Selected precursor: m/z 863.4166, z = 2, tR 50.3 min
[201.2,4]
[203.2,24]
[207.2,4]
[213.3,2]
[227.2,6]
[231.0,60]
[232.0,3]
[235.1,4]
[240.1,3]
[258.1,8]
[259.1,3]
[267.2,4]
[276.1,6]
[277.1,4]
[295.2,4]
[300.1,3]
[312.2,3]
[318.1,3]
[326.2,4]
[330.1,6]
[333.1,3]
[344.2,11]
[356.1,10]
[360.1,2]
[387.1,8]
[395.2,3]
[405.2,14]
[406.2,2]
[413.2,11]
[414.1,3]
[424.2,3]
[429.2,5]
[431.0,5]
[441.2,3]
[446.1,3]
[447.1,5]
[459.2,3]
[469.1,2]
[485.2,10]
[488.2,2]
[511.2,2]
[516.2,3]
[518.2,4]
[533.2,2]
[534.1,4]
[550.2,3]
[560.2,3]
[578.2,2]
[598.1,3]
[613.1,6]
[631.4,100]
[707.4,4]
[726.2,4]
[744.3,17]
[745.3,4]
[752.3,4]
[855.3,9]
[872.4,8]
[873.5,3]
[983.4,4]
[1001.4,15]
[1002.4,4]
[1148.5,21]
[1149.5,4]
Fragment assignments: 276.1 y(2) +EK | 405.2 y(3) +E | 534.1 y(4) +E | 631.4 y(5) +P | 744.3 y(6) +L | 872.4 y(7) +Q | 1001.4 y(8) +E | 1148.5 y(9) +F | 231.0 b(2) +TE | 344.2 b(3) +L | 578.2 b(5) +SF | 258.1 y(2)-H2O | 387.1 y(3)-H2O | 516.2 y(4)-H2O | 726.2 y(6)-H2O | 983.4 y(8)-H2O | 326.2 b(3)-H2O | 413.2 b(4)-H2O | 560.2 b(5)-H2O | 707.4 b(6)-H2O | 203.2 a(2) | 550.2 a(5) | 406.2 y(3) isotope | 414.1 b(4)-H2O isotope | 745.3 y(6) isotope | 873.5 y(7) isotope | 1002.4 y(8) isotope | 1149.5 y(9) isotope
Candidates, best first:
  TELSFFEQLPEEEK - very strong
Modified residues: none
Cleavages seen: 10 of 13
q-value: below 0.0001
Protein: HPr kinase/phosphorylase (hprK, O34483)
Protein positions: 58-71
Organism: Bacillus subtilis
Precursor neutral mass: 1724.819 Da

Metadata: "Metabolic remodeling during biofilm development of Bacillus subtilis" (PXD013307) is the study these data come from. Source organism: Bacillus subtilis subsp. subtilis NCIB 3610 = ATCC 6051 = DSM 10. Sample details: strain: NCIB 3610; material: pellicle biofilm cells; time: 28 h. The digest was prepared with trypsin. Fragmentation by HCD. Fragments were measured at unit resolution, so match them within 0.5 m/z.